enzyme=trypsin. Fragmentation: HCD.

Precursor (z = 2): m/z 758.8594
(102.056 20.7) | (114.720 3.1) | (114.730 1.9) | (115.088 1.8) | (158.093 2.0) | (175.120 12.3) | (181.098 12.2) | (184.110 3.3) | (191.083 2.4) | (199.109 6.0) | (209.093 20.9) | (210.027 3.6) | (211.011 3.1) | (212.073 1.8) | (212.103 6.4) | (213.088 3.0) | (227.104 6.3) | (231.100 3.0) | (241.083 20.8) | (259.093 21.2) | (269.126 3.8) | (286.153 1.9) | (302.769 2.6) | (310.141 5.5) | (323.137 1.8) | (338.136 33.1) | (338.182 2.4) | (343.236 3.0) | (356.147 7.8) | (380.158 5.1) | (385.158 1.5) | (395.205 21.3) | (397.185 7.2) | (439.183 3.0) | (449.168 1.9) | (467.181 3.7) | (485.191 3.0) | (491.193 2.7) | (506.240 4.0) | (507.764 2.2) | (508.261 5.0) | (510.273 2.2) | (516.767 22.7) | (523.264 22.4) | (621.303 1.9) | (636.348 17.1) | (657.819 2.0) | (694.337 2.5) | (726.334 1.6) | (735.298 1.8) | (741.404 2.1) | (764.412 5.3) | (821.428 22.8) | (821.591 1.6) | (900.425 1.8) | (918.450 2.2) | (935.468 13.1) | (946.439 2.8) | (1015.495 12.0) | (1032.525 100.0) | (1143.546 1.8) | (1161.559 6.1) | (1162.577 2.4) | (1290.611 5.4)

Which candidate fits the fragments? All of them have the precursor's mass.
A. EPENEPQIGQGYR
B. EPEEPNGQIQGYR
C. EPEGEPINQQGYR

Option: B; peptide: EPEEPNGQIQGYR.

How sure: confident
Peak assignments:
| m/z | ion |
|---|---|
| 102.056 | a1 |
| 158.093 | y1-NH3 |
| 175.120 | y1 |
| 184.110 | internal PN-CO |
| 199.109 | a2 |
| 209.093 | b2-H2O |
| 212.103 | internal PN |
| 227.104 | b2 |
| 231.100 | internal EE-CO |
| 241.083 | internal EE-H2O |
| 259.093 | internal EE |
| 269.126 | internal PNG |
| 338.136 | b3-H2O |
| 338.182 | y2 |
| 356.147 | b3 |
| 395.205 | y3 |
| 397.185 | internal PNGQ |
| 467.181 | b4-H2O |
| 485.191 | b4 |
| 506.240 | y4-NH3 |
| 516.767 | y9++ |
| 523.264 | y4 |
| 636.348 | y5 |
| 694.337 | y12++ |
| 735.298 | b7-H2O |
| 764.412 | y6 |
| 821.428 | y7 |
| 918.450 | y8-NH3 |
| 935.468 | y8 |
| 1015.495 | y9-NH3 |
| 1032.525 | y9 |
| 1143.546 | y10-H2O |
| 1161.559 | y10 |
| 1290.611 | y11 |